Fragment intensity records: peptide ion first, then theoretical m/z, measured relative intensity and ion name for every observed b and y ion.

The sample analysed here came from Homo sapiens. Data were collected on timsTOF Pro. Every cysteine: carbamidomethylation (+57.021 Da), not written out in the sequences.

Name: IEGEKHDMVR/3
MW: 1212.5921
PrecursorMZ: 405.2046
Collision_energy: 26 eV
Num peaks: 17
243.134 7 b2+
274.187 14 y2+
300.155 49 b3+
329.160 30 y5++
393.208 34 y6++
405.228 76 y3+
429.198 41 b4+
457.729 18 y7++
486.240 20 y8++
520.247 73 b9++
520.255 100 y4+
550.761 51 y9++
557.293 31 b5+
657.314 79 y5+
785.409 16 y6+
914.451 26 y7+
971.473 7 y8+

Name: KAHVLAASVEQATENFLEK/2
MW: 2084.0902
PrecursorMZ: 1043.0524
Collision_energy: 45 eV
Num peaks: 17
337.198 44 b3+
389.239 100 y3+
436.267 61 b4+
536.308 56 y4+
549.351 37 b5+
620.388 85 b6+
650.351 61 y5+
691.425 76 b7+
778.457 97 b8+
779.393 93 y6+
877.525 64 b9+
880.441 34 y7+
951.478 88 y8+
1006.568 86 b10+
1208.579 17 y10+
1536.754 36 y14+
1649.838 39 y15+

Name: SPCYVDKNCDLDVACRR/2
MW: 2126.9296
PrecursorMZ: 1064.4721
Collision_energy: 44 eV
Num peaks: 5
661.356 96 y5+
722.281 35 b6+
889.467 74 y7+
1239.477 100 b10+
1637.693 16 b14+

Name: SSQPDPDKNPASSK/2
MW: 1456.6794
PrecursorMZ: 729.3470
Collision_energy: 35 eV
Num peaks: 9
234.145 100 y2+
303.130 36 b3+
515.210 81 b5+
603.310 19 y6+
727.289 19 b7+
731.405 43 y7+
943.484 43 y9+
1058.511 21 y10+
1155.564 21 y11+

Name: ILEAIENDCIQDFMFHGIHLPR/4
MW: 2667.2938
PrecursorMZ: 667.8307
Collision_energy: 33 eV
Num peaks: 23
272.172 56 y2+
385.256 52 y3+
415.243 93 y7++
427.255 44 b4+
522.315 24 y4+
540.339 59 b5+
554.298 41 y9++
627.832 30 y10++
635.399 45 y5+
669.382 60 b6+
685.345 96 y11++
692.420 66 y6+
749.375 100 y12++
805.917 46 y13++
829.479 75 y7+
898.452 29 b8+
943.445 80 y15++
976.548 24 y8+
1000.467 51 y16++
1058.482 66 b9+
1064.988 29 y17++
1121.530 24 y18++
1254.656 23 y10+

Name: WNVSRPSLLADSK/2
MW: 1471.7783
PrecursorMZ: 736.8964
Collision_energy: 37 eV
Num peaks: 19
234.145 34 y2+
301.130 53 b2+
349.172 66 y3+
400.198 51 b3+
420.209 92 y4+
487.230 24 b4+
533.293 51 y5+
643.331 60 b5+
646.377 51 y6+
827.416 54 b7+
830.462 99 y8+
940.500 84 b8+
986.563 11 y9+
1053.584 28 b9+
1073.595 49 y10+
1124.621 69 b10+
1172.663 100 y11+
1239.648 69 b11+
1326.680 13 b12+